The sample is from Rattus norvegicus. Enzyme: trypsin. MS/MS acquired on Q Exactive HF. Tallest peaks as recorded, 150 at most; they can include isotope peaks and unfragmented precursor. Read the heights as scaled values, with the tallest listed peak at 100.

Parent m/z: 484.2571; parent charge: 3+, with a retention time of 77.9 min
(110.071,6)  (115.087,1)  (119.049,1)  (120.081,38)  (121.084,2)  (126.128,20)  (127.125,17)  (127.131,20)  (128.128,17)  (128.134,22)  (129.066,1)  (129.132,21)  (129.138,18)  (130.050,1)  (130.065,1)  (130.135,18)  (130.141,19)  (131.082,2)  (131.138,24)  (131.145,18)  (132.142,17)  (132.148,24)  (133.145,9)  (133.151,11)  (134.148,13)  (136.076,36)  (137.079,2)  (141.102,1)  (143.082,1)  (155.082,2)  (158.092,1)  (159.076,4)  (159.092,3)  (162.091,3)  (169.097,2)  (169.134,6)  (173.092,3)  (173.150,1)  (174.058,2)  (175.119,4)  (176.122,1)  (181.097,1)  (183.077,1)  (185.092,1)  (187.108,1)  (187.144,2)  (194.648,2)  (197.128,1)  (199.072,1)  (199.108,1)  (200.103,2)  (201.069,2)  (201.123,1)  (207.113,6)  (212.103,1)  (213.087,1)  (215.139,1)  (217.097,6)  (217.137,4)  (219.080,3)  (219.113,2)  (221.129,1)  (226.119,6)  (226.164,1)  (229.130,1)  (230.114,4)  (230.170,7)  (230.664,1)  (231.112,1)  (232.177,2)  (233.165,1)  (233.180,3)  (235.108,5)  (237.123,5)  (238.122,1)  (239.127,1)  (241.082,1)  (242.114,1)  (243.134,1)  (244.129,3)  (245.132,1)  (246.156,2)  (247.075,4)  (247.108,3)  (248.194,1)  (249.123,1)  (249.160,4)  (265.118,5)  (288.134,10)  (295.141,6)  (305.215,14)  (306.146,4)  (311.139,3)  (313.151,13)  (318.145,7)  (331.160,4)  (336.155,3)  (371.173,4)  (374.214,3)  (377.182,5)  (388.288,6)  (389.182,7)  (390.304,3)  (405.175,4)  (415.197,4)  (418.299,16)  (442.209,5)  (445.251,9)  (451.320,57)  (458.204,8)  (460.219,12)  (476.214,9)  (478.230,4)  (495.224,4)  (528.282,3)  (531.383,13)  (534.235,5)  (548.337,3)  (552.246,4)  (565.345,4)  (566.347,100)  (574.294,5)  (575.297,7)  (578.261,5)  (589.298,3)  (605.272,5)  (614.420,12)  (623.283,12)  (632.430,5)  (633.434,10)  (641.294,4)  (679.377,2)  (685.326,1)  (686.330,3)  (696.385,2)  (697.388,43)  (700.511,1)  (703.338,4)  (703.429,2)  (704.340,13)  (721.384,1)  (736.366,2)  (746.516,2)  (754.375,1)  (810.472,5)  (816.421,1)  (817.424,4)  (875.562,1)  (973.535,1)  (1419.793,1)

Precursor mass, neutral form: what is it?
From (m/z − 1.00728) × 3 we get 1449.749 Da.

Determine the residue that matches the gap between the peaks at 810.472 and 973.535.
A difference of 163.063 is observed; it matches tyrosine (Y), residue mass 163.063.

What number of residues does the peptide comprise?
Residues: 10.

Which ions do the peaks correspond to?
internal-AA-CO (115.087), Imm-F (120.081), Imm-F 13C (121.084), reporter (126.128), reporter (127.125), reporter (127.131), reporter (128.128), reporter (128.134), reporter (129.132), reporter (129.138), reporter (130.135), reporter (130.141), internal-SA-CO (131.082), reporter (131.138), reporter (131.145), reporter (132.142), reporter (132.148), reporter (133.145), reporter (133.151), reporter (134.148), Imm-Y (136.076), Imm-Y 13C (137.079), internal-AA (143.082), internal-AT-H2O (155.082), internal-SA (159.076), internal-AT (173.092), a2 (207.113), internal-SAA-H2O (212.103), b2-H2O (217.097), internal-LM-CO (217.137), internal-MD-CO (219.080), internal-AAT-H2O (226.119), y1++ (226.164), internal-SAA (230.114), b2 (235.108), internal-TY-CO (237.123), internal-AAT (244.129), internal-LM (245.132), internal-MD (247.075), internal-TY-H2O (247.108), internal-TY (265.118), b3-H2O (288.134), whole tag (305.215), b3 (306.146), internal-ATY-H2O (318.145), internal-SAAT (331.160), internal-ATY (336.155), b4 (377.182), y1 (451.320), b5-H2O (460.219), b5 (478.230), y2-H2O (548.337), y2 (566.347), b6-H2O (623.283), b6 (641.294), y3-H2O (679.377), y3 (697.388), b7-H2O (736.366), b7 (754.375), y4 (810.472), y5 (973.535)

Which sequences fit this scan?
FSAATYLMDK[TMTpro] (almost certain)

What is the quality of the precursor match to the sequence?
m/z (calc) = 484.2572; error = -0.3 ppm.

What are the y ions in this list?
y1, y2, y3, y4 and y5.

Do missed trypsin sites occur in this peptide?
No missed sites.